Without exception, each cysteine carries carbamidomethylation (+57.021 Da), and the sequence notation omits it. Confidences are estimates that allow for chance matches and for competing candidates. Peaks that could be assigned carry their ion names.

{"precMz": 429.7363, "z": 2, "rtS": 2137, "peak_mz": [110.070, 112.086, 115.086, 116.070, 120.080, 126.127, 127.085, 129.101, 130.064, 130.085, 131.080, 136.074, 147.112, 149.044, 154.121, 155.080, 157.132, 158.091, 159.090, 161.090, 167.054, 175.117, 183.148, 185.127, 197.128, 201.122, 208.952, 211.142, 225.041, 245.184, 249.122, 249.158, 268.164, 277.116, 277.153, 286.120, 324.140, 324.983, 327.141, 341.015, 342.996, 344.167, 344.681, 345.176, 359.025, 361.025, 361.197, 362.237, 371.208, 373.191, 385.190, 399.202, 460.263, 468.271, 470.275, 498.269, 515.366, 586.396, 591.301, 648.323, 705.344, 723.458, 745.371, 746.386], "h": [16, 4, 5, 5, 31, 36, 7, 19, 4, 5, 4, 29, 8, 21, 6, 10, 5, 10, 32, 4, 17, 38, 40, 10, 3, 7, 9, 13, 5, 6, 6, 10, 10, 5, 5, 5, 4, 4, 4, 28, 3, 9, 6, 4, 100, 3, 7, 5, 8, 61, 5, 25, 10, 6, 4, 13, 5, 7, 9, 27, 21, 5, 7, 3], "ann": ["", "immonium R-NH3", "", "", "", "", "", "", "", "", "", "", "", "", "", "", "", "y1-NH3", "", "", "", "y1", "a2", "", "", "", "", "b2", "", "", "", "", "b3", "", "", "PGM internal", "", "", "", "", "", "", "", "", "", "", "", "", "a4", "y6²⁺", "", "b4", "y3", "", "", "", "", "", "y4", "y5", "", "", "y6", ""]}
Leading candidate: LPGMRER, moderate

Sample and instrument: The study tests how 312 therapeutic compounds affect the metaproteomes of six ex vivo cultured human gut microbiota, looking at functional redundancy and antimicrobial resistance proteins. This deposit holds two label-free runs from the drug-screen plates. Recorded for this sample: organism: human gut metagenome; material: feces (ex vivo cultured gut microbiota). The digesting enzyme was trypsin. Setup: Orbitrap Exploris 480, HCD.